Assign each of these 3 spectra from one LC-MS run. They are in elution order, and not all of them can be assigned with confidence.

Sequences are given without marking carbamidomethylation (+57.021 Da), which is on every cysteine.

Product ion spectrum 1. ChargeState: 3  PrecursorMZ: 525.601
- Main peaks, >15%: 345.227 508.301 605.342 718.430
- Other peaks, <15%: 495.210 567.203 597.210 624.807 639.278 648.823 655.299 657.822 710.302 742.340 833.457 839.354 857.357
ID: LFALGESDLPYAVR, carrying an aluminium ion in place of three protons (+23.958 Da) at an undetermined site, tentative
Matched peaks: {"345.227": "y3", "605.342": "y5", "648.823": "y12-H2O²⁺", "657.822": "y12²⁺", "718.430": "y6", "742.340": "b7", "833.457": "y7", "839.354": "b8-H2O"}

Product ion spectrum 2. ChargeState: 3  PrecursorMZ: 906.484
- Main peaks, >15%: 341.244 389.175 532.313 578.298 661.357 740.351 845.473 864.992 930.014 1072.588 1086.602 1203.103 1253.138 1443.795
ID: VLTMEWVEGTKLNEQLAIESQGLK selected as M+1, tentative; VLTMEWVEGTKLN[+0.9840]EQLAIESQGLK, doubtful
Matched peaks, assuming the first: {"532.313": "y5", "661.357": "y6", "845.473": "y8", "864.992": "y16²⁺", "1086.602": "y10"}

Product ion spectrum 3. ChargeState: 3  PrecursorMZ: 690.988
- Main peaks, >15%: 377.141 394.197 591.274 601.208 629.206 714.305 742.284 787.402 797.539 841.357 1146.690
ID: MNMLDLVLEGGSPVGTDNGK and an aluminium ion in place of three protons (+23.958 Da), position not fixed by the fragments, tentative
Matched peaks: {"394.197": "y8²⁺", "591.274": "y6", "601.208": "a5", "629.206": "b5", "742.284": "b6", "787.402": "y8", "841.357": "b7"}

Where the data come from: Organism of origin: Arabidopsis thaliana. Sample conditions: strain: Col-0; time: 2.5 weeks growth; medium: soil, 16 hour photoperiod. The sample was digested using trypsin. Instrument of acquisition: Q Exactive.